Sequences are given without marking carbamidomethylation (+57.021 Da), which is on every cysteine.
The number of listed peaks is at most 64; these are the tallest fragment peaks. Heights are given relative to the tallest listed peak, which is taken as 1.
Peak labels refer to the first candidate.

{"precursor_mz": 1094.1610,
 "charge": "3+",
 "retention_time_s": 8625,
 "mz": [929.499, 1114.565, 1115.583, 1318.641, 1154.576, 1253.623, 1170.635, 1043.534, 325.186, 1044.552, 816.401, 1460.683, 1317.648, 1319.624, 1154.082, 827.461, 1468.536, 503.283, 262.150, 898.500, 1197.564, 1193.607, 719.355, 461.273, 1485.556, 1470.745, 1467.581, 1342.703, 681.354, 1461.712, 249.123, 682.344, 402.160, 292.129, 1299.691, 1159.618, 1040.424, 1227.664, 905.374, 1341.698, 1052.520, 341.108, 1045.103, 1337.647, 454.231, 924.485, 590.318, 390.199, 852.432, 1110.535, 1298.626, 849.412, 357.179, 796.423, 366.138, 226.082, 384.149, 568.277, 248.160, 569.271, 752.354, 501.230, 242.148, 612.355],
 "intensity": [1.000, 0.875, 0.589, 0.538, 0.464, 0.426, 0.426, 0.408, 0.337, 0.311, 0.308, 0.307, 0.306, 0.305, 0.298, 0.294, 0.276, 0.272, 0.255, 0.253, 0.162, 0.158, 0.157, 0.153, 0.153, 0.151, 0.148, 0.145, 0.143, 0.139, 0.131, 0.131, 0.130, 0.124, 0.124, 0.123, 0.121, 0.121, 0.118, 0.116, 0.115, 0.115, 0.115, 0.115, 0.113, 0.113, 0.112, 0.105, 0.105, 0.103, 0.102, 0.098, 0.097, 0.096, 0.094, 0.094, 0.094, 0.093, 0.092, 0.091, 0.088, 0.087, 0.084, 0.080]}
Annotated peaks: 248.160: y2 +TK, 461.273: y4 +NV, 590.318: y5 +E, 719.355: y6 +E, 929.499: y8 +PL, 1043.534: y9 +N, 1114.565: y10 +A, 1227.664: y11 +I, 1341.698: y12 +N, 1470.745: y13 +E, 1485.556: b13, 905.374: b16 2+ +PNL, 226.082: b2-H2O, 341.108: b3-H2O, 1468.536: b13-NH3, 325.186: internal PNL, 357.179: internal NLE, 454.231: internal PNLE, 568.277: internal PNLEN, 681.354: internal PNLENI, 682.344: internal PLEENV, 1342.703: y12 isotope
Peptide candidates:
#1 ENDPMDSHQSQESPNLENIANPLEENVTK via the M+1 peak - 0.90
PTMs: none; Calculated mass: 3278.4633 Da; Bonds covered: 11 of 28; Source protein: Calmin (CLMN, Q96JQ2); Protein positions: 829-857; Residues the ladder does not order: E1-S13, P14-L16, P22-L23, N26-V27, T28-K29

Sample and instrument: The sample is from Homo sapiens. Conditions of this sample: material: colon mucosa biopsy; clinical group: rheumatoid arthritis, gastrointestinal healthy; method: label-free LC-MS/MS, Q Exactive Plus, positive DDA. Proteins were subjected to digestion with trypsin. MS2 fragmentation method: HCD.